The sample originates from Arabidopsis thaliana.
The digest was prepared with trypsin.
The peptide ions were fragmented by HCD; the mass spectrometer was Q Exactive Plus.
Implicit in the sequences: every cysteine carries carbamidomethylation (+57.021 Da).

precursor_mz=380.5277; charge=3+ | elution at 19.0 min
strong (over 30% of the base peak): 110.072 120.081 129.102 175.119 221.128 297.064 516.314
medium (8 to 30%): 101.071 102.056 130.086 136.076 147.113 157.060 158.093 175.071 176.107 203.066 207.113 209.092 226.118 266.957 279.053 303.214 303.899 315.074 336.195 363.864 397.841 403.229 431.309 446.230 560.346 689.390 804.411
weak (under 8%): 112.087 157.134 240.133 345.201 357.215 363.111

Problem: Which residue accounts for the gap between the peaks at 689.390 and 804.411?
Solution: Difference 115.021, in line with aspartate (D) (residue mass 115.027).

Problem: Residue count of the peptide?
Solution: Residues: 9.

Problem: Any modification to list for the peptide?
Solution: Modifications to report: none.

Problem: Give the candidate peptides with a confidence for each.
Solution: TFSDEEKRK 99%

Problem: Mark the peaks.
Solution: 102.056 = immonium E, 112.087 = immonium R-NH3, 120.081 = immonium F, 129.102 = y1-H2O, 130.086 = y1-NH3, 147.113 = y1, 221.128 = a2, 303.214 = y2, 336.195 = y5-H2O++, 345.201 = y5++, 431.309 = y3, 446.230 = y7++, 560.346 = y4, 689.390 = y5, 804.411 = y6

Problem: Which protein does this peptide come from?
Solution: Patellin-3 (PATL3, Q56Z59), residues 242 to 250; it is shared, with other genes numbering 2.

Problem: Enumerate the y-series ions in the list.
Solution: y1, y2, y3, y4, y5, y6 and y7.